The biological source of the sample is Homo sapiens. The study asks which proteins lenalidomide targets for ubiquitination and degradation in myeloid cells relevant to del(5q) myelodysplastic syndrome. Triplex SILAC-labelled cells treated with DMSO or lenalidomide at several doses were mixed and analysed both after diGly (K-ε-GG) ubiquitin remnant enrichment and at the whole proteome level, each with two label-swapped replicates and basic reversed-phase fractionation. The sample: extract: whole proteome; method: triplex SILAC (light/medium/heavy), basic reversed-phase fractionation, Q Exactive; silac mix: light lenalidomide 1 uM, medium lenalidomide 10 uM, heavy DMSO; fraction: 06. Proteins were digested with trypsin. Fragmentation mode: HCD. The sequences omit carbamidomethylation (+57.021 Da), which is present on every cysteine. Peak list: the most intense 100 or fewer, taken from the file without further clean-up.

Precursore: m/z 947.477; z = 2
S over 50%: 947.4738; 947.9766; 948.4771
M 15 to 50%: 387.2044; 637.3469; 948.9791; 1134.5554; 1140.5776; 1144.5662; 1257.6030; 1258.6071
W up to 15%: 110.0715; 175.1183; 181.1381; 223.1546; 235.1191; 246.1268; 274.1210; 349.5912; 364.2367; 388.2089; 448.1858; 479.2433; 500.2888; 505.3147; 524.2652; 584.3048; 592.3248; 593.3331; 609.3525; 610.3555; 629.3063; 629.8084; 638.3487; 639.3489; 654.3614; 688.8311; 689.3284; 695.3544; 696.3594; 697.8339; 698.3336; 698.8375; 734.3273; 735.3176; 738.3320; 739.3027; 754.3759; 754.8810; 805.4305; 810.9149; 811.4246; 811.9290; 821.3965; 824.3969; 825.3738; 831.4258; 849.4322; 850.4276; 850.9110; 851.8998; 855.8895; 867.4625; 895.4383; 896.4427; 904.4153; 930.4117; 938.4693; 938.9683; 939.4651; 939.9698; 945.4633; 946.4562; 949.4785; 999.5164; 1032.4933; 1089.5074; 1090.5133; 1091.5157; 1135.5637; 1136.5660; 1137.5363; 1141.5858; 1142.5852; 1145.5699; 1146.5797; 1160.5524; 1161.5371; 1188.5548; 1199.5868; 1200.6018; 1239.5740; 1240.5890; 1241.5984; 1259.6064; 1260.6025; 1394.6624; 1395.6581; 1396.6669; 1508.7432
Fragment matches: 175.1183 = y1, 695.3544 = y7, 824.3969 = y8, 895.4383 = y9, 1032.4933 = y10, 1089.5074 = y11, 1160.5524 = y12, 1257.6030 = y13, 629.3063 = y13++, 1394.6624 = y14, 697.8339 = y14++, 754.3759 = y15++, 810.9149 = y16++, 867.4625 = y17++, 274.1210 = b2, 387.2044 = b3, 500.2888 = b4, 637.3469 = b5, 805.4305 = b7, 999.5164 = b9, 1199.5868 = b11, 688.8311 = y14-H2O++, 689.3284 = y14-NH3++, 246.1268 = a2, 609.3525 = a5, 938.4693 = precursor-H2O++, 938.9683 = precursor-NH3++, 947.4738 = precursor++, 235.1191 = HP internal, 110.0715 = Imm-H, 388.2089 = b3 iso1, 610.3555 = a5 iso1, 629.8084 = y13++ iso1, 638.3487 = b5 iso1, 639.3489 = b5 iso2, 696.3594 = y7 iso1, 698.3336 = y14++ iso1, 698.8375 = y14++ iso2, 754.8810 = y15++ iso1, 896.4427 = y9 iso1, 939.4651 = precursor-NH3++ iso1, 939.9698 = precursor-NH3++ iso2, 947.9766 = precursor++ iso1, 948.4771 = precursor++ iso2, 948.9791 = precursor++ iso3, 1090.5133 = y11 iso1, 1091.5157 = y11 iso2, 1258.6071 = y13 iso1, 1259.6064 = y13 iso2, 1260.6025 = y13 iso3, 1395.6581 = y14 iso1, 1396.6669 = y14 iso2
Match: CLLLHPAGHAEPAAGSHR
Match confidence: almost certain, 99%
Competing matches: nothing close
PTMs: only the fixed ones; Monoisotopic mass: 1892.9428 Da; Explained intensity: 79%; Organism: Homo sapiens; Order taken from the database: P12-H17